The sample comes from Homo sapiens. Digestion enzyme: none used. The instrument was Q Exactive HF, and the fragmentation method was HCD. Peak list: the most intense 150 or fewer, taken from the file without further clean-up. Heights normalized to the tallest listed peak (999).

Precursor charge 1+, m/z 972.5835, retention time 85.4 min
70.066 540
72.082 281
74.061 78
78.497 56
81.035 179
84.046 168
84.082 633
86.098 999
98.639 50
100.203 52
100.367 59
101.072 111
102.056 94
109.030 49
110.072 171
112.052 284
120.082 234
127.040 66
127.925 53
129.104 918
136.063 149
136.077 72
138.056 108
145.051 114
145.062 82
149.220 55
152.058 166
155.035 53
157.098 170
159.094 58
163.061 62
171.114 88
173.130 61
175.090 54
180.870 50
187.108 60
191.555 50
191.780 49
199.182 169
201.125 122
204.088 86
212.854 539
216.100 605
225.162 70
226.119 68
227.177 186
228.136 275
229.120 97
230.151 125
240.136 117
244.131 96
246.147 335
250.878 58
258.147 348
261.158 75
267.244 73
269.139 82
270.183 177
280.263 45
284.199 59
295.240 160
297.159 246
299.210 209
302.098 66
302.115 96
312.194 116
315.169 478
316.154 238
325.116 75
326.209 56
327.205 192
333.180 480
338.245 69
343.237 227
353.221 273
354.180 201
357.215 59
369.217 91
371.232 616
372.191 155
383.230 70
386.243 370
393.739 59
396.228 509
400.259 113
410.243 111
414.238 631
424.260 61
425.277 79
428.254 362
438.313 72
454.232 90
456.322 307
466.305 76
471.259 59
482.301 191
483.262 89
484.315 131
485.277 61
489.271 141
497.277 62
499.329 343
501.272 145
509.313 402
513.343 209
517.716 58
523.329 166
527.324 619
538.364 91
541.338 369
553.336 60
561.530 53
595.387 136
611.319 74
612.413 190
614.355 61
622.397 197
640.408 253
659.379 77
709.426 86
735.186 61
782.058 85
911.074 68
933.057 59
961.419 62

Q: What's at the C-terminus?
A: V, that is, valine.

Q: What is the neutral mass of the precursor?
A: 971.576 Da, the result of (m/z minus 1.00728) times 1.

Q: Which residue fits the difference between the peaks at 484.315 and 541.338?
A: The residue matching the gap of 57.023 is glycine (G), residue mass 57.021.

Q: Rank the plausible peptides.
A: ILSGIGVSQV
Estimated confidence: 0.99

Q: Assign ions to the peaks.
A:
mz,ion
246.15,y2+
333.18,y3+
489.27,y5+
659.38,y7+
227.18,b2+
371.23,b4+
484.32,b5+
541.34,b6+
640.41,b7+
228.14,y2-H2O+
315.17,y3-H2O+
414.24,y4-H2O+
471.26,y5-H2O+
466.31,b5-H2O+
523.33,b6-H2O+
622.40,b7-H2O+
709.43,b8-H2O+
199.18,a2+
343.24,a4+
456.32,a5+
513.34,a6+
612.41,a7+
226.12,int(GVS-H2O)
240.14,int(LSG-H2O)
244.13,int(GVS)
258.15,int(LSG)
270.18,int(IGV)
327.21,int(GIGV)
357.22,int(IGVS)
372.19,int(GVSQ)
72.08,imm. V
84.05,imm. Q-NH3
86.10,imm. L/I
101.07,imm. Q

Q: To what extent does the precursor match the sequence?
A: m/z (calc) = 972.5724; error = +11.4 ppm.

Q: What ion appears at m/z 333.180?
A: The m/z 333.180 peak is y3+, meaning the last 3 residues (SQV), charge 1+.

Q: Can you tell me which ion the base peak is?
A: What appears at m/z 86.098 is imm. L/I, namely the immonium ion of leucine or isoleucine.